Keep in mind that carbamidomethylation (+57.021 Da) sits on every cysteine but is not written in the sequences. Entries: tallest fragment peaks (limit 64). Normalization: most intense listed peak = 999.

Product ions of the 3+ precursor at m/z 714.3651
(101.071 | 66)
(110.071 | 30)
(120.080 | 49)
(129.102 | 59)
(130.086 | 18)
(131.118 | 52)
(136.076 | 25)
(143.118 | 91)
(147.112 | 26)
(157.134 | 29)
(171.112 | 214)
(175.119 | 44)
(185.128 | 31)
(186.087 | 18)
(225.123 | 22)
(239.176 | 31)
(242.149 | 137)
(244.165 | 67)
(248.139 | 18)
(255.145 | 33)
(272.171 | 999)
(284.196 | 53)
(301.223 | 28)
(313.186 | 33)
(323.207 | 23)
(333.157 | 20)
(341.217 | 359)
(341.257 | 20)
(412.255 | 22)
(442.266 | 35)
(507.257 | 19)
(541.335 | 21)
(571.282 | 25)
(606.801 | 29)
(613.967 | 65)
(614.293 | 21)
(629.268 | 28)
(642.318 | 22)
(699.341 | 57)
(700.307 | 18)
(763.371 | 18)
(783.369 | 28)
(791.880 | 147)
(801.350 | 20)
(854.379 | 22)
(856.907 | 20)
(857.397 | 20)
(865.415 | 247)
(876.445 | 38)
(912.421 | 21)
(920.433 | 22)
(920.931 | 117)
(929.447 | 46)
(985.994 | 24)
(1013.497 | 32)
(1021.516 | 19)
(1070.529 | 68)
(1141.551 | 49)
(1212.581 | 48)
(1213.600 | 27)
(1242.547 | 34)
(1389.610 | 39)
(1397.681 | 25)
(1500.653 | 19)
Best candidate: VALQFGQNAAAGHYGDVTPPK, 0.99
Chemical formula: C96H145N27O29; Matched intensity: 62%; Cleavages seen: 18 of 20; Precursor neutral mass: 2140.073 Da; Order not shown by the fragments: Y14-D16
Peaks accounted for: {"147.112": "y1 +K", "244.165": "y2 +P", "341.217": "y3 +P", "442.266": "y4 +T", "541.335": "y5 +V", "876.445": "y8 +YGD", "1013.497": "y9 +H", "507.257": "y9++", "1070.529": "y10 +G", "1141.551": "y11 +A", "571.282": "y11++", "1212.581": "y12 +A", "606.801": "y12++", "642.318": "y13++ +A", "1397.681": "y14 +N", "699.341": "y14++", "763.371": "y15++ +Q", "791.880": "y16++ +G", "865.415": "y17++ +F", "929.447": "y18++ +Q", "985.994": "y19++ +L", "1021.516": "y20++ +A", "171.112": "b2 +VA", "284.196": "b3 +L", "412.255": "b4 +Q", "129.102": "y1-H2O", "130.086": "y1-NH3", "323.207": "y3-H2O", "783.369": "y16-NH3++", "856.907": "y17-NH3++", "920.433": "y18-H2O++", "920.931": "y18-NH3++", "143.118": "a2", "157.134": "internal AL-CO", "185.128": "internal AL", "186.087": "internal GQ", "242.149": "internal LQ", "313.186": "internal ALQ", "333.157": "internal QFG", "101.071": "Q immonium", "110.071": "H immonium", "120.080": "F immonium", "136.076": "Y immonium"}

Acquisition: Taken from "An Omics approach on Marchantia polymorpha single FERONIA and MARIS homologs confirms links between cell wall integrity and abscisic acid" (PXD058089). Sample origin: Marchantia polymorpha. The sample: run type: fraction series; material: thallus with rhizoids; pooled conditions: Tak-1, Tak-2, Mpfer-1, Mpmri-1; extract: strong cation exchange fractionation; fraction: SCX fraction 8. Protease for the digest: trypsin. The instrument was Q Exactive Plus, and the fragmentation method was HCD.